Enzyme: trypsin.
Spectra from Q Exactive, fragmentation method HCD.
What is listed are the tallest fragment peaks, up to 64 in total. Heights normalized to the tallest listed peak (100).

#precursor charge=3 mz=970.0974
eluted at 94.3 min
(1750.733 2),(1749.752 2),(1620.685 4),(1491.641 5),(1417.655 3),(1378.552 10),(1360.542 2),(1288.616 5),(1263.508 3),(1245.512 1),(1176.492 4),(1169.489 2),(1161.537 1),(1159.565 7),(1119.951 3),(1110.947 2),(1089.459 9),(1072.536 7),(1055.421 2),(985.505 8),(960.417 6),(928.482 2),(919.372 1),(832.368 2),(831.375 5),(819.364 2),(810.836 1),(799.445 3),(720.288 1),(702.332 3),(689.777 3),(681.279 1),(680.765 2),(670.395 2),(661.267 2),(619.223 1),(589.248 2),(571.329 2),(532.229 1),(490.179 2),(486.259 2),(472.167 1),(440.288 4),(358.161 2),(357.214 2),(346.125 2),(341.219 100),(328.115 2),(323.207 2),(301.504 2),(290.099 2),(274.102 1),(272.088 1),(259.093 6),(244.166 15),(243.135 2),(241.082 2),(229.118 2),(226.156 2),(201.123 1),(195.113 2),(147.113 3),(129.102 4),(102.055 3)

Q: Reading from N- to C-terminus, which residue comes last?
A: The residue is lysine (K).

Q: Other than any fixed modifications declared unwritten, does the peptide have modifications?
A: No, there is none to report.

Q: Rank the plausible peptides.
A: KVEESEEEESSDLEESSGEEVMVPPK
Probability: 0.99

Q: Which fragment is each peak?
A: imm E (102.06), y1-H2O (129.10), y1 (147.11), internal PP (195.11), internal VE-CO (201.12), y2-H2O (226.16), internal VE (229.12), internal EE-H2O (241.08), internal LE (243.14), y2 (244.17), internal EE (259.09), internal SSD-H2O (272.09), internal SGE (274.10), internal SSD (290.10), y3-H2O (323.21), internal EES-H2O (328.12), y3 (341.22), internal EES (346.13), b3 (357.21), internal VEE (358.16), y4 (440.29), b4 (486.26), y5 (571.33), y6 (670.40), b12^2 (689.78), b6 (702.33), y7 (799.45), b14^2 (810.84), b7 (831.38), y8 (928.48), b8 (960.42), y9 (985.51), b19^2 (1055.42), y10 (1072.54), b9 (1089.46), b20-H2O^2 (1110.95), b20^2 (1119.95), y11 (1159.57), b21^2 (1169.49), b10 (1176.49), b11-H2O (1245.51), y12 (1288.62), b12-H2O (1360.54), b12 (1378.55), y13 (1417.66), b13 (1491.64), b14 (1620.69)